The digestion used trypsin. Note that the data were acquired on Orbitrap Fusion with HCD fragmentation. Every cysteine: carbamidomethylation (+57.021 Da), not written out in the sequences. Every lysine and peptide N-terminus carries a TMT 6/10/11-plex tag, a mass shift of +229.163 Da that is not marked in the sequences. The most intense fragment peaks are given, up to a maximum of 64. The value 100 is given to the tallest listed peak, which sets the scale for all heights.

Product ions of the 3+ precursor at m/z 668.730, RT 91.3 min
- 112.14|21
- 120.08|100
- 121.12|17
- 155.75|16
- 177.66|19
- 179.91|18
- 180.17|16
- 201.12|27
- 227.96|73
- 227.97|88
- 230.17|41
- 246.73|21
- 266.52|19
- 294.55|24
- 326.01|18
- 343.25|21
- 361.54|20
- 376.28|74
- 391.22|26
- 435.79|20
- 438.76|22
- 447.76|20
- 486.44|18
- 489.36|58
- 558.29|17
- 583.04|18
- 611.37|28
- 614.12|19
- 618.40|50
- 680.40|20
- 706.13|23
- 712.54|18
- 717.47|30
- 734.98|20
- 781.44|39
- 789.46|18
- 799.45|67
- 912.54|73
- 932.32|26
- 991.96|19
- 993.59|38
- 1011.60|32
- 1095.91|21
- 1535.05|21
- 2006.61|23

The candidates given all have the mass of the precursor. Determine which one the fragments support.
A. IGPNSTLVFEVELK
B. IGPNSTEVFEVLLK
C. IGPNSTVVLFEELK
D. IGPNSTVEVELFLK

Select A (IGPNSTLVFEVELK). Matched fragment ions of the b and y series: 10 for A, 5 for B, 7 for C and 5 for D.

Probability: 99%
Explained peaks: {"376.28": "y(1)", "489.36": "y(2)", "618.40": "y(3)", "717.47": "y(4)", "993.59": "y(6)", "343.25": "b(1)", "611.37": "b(4)", "799.45": "b(6)", "912.54": "b(7)", "1011.60": "b(8)", "680.40": "b(5)-H2O", "781.44": "b(6)-H2O", "120.08": "F immonium", "230.17": "cleaved tag"}